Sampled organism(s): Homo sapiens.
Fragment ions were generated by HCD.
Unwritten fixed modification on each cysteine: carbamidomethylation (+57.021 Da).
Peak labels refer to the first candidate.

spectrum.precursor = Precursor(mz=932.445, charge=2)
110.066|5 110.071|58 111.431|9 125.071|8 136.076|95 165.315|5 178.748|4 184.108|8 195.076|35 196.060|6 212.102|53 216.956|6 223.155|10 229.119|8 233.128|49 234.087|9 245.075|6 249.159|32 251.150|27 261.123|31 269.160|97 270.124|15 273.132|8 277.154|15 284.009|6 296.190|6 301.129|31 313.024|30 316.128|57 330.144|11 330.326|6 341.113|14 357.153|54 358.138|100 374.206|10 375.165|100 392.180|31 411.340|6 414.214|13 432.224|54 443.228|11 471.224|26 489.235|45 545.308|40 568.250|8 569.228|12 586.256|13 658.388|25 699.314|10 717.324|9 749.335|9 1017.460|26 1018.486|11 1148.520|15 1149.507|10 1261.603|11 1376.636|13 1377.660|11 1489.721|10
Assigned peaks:
269.160 → y2 +HL
432.224 → y3 +Y
545.308 → y4 +L
658.388 → y5 +I
1148.520 → y9
1261.603 → y10 +L
1376.636 → y11 +D
1489.721 → y12 +L
212.102 → b2 +NP
375.165 → b3 +Y
251.150 → y2-18
414.214 → y3-18
195.076 → b2-17
357.153 → b3-18
358.138 → b3-17
471.224 → b4-17
586.256 → b5-17
184.108 → a2
229.119 → internal-LD
233.128 → internal-PY-28
245.075 → internal-DE
249.159 → internal-YL-28
261.123 → internal-PY
273.132 → internal-YH-28
277.154 → internal-YL
301.129 → internal-YH
374.206 → internal-PYL
392.180 → internal-YLD
489.235 → internal-PYLD
110.071 → immonium H
136.076 → immonium Y
Match: NPYLDLMDEDILYHL (prob. 0.99)
Chemical formula: C85H126N18O27S; Calculated mass: 1862.8761 Da; Bonds covered: 9 of 14; Species: Homo sapiens; Neutral mass: 1862.875 Da; Order not shown by the fragments: N1-P2, M7-D10, H14-L15